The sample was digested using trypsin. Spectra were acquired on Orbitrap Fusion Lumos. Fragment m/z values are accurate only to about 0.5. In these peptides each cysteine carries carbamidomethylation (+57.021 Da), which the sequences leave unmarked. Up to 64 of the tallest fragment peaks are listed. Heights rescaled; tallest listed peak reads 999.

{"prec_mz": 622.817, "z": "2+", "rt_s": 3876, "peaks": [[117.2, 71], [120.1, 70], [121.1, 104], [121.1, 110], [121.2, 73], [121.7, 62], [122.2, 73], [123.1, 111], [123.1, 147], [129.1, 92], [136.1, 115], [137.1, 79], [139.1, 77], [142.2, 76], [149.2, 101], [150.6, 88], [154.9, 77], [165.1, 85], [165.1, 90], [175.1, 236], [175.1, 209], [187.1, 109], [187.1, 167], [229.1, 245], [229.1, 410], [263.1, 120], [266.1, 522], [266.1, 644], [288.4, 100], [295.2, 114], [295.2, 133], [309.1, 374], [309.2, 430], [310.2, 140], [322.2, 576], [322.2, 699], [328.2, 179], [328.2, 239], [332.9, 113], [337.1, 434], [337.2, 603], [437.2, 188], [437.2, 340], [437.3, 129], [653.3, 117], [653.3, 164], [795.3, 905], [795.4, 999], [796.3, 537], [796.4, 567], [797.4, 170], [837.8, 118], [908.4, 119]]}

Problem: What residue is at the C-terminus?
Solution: R = arginine.

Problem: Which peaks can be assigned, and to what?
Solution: 136.1 immonium Y; 175.1 y1; 266.1 b3; 309.2 a4; 337.2 b4; 437.2 y3; 653.3 y5; 795.4 y7; 796.3 y7 13C; 908.4 y8

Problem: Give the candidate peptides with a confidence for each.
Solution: {"(pyro)-QGPAIAATDYVR": "confident, 99%"}

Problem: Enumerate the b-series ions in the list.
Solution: b3 and b4.

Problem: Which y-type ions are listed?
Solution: y1, y3, y5, y7 and y8.